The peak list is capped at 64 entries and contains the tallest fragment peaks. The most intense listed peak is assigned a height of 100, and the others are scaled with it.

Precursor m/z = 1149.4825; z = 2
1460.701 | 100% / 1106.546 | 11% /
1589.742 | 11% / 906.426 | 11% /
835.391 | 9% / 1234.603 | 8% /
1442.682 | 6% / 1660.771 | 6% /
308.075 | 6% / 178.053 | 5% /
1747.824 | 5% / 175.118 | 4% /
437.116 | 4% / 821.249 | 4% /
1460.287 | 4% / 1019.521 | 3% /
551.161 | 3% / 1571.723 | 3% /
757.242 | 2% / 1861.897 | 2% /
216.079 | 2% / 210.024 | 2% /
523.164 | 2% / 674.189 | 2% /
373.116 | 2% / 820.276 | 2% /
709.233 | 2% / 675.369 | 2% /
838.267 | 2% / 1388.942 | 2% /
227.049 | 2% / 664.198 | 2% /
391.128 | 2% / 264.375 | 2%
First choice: C[Carbamidomethyl]M[Oxidation]ENSAEPEQSLAC[Carbamidomethyl]QC[Carbamidomethyl]LVR 0.99
Chemical formula: C89H148N28O35S4
Monoisotopic mass: 2296.9545 Da
Intensity explained: 88%
Bond coverage: 13 of 18
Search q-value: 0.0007
Observed mass: 2296.950 Da
Order taken from the database: C1-M2, P8-E9, Q15-V18
Peak labels:
* 1460.701 = y12
* 1106.546 = y9
* 1589.742 = y13
* 906.426 = y7
* 835.391 = y6
* 1234.603 = y10
* 1442.682 = y12-H2O
* 1660.771 = y14
* 308.075 = b2
* 1747.824 = y15
* 175.118 = y1
* 437.116 = b3
* 821.249 = b7-NH3
* 1019.521 = y8
* 551.161 = b4
* 1571.723 = y13-H2O
* 523.164 = a4
* 373.116 = b3-CH4SO
* 820.276 = b7-H2O
* 709.233 = b6
* 675.369 = y5
* 838.267 = b7
* 391.128 = internal-M[Oxidation]EN

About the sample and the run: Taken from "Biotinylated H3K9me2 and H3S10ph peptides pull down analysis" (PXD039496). Taxonomy: Mus musculus. Enzyme used for proteolysis: trypsin. Mass spectrometer: Orbitrap Fusion Lumos. Fragment m/z values are singly charged equivalents where a charge could be assigned, and as recorded otherwise.